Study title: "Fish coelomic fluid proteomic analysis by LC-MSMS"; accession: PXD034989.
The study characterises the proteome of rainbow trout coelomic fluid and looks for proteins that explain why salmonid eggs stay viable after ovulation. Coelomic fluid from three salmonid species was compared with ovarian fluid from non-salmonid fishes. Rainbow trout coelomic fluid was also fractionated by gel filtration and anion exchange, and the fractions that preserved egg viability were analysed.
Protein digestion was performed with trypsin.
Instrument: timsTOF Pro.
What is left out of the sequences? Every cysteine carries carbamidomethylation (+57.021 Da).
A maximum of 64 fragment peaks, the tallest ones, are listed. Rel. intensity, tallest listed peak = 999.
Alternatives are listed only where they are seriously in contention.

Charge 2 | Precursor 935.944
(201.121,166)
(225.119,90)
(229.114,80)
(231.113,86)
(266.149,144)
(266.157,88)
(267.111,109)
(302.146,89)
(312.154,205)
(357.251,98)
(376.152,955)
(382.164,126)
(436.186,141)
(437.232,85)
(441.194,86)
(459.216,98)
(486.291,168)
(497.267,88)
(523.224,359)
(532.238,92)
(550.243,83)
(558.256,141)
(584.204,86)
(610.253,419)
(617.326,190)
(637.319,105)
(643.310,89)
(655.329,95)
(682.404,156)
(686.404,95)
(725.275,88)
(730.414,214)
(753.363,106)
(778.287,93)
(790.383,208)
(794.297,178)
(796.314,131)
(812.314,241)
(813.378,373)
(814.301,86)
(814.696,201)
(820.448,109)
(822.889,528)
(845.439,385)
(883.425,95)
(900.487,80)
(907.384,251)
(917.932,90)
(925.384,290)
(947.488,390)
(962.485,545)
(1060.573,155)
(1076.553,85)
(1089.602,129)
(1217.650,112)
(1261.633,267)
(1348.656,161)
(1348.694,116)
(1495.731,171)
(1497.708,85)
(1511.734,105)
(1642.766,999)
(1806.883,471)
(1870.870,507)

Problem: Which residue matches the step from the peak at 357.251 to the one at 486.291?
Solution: The two peaks differ by 129.040; this matches glutamate (E), residue mass 129.043.

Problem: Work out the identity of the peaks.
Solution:
y3: 357.25
y4: 486.29
y5: 617.33
y6: 730.41
y7: 845.44
y11: 1261.63
y12: 1348.66
y13: 1495.73
y14: 1642.77
b2: 229.11
b3: 376.15
b4: 523.22
b5: 610.25
b6: 725.28
b7: 812.31
b8: 925.38
y14-NH3 2+: 813.38
b3-CH4SO: 312.15
b7-H2O: 794.30
b8-H2O: 907.38
a2: 201.12
p: 1870.87

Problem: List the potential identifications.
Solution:
#1 DLM(+15.99)FSDSITDLMELPK: confident

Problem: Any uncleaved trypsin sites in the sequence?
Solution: None were missed.

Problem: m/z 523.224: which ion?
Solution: For m/z 523.224, the assignment is b4: the first 4 residues (DLMF), charge 1+.

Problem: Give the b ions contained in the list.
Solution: b2, b3, b4, b5, b6, b7 and b8.